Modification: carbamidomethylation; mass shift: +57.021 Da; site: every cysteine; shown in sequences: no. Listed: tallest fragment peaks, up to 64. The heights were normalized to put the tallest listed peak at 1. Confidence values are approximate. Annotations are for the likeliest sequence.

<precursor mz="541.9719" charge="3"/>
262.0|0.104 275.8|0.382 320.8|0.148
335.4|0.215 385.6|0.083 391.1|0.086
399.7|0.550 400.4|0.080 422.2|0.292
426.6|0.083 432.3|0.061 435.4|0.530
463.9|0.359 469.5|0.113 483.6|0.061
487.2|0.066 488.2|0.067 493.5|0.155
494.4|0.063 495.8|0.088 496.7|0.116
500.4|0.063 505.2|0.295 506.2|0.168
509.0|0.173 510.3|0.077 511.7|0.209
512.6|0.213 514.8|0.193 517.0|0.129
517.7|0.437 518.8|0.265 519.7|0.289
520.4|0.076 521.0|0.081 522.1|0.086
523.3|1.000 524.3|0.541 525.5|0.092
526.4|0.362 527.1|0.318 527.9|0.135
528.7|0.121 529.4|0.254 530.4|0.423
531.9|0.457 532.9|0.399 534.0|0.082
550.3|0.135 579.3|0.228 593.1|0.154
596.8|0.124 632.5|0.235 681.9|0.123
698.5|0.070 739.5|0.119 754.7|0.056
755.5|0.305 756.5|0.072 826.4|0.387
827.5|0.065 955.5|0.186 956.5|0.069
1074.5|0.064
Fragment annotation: no assignments
Matches: not identified
Observed mass: 1622.894 Da

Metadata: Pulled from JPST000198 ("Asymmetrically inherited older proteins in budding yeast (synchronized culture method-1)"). This one is from Saccharomyces cerevisiae. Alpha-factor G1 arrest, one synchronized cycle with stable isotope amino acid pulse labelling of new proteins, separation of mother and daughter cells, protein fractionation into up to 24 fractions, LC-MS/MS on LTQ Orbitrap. Experimental condition: material: daughter cells; treatment: alpha-factor synchronization; time: one cell cycle after G1 release; fraction: fraction 14. Peptides were produced with trypsin as the protease. MS/MS acquired on LTQ Orbitrap. Fragment m/z values are accurate only to about 0.5.